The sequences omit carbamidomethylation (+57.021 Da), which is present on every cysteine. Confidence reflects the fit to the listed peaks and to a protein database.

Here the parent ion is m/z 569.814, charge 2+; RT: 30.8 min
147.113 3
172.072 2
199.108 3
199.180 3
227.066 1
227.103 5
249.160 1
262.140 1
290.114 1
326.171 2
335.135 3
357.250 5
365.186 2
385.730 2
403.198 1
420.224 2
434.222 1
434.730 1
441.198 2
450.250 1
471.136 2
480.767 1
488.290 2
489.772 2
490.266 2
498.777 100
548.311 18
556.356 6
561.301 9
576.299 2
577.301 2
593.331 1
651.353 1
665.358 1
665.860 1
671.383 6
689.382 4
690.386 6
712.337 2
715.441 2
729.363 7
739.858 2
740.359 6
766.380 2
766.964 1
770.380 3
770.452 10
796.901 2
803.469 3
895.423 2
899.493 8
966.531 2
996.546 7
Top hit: (+43.01)-VPEVDVRGPK
Probability correct: 85%
PTMs: carbamylation on the N-terminus
Elemental formula: C49H83N15O16
Calculated monoisotopic mass: 1137.6142 Da
Share of listed intensity explained: 62%
Backbone bonds with an ion: 6 of 9
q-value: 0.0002
Protein: Neuroblast differentiation-associated protein AHNAK (AHNAK, Q09666)
Protein positions: 600-609
Species: Homo sapiens
Observed mass: 1137.613 Da
Peak identities: 147.113 y1+; 199.108 internal PE-CO; 227.103 internal PE; 326.171 internal PEV; 385.730 y7++; 441.198 internal PEVD; 450.250 y8++; 489.772 y9-H2O++; 490.266 y9-NH3++; 498.777 y9++; 556.356 y5+; 561.301 parent-NH3++; 671.383 y6+; 770.452 y7+; 899.493 y8+; 996.546 y9+

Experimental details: Organisms in this study: Homo sapiens and Mus musculus. Conditions of this sample: genotype: JMJD5 wild type. The proteins underwent trypsin digestion. The peptide ions were fragmented by HCD; the mass spectrometer was Orbitrap Fusion Lumos.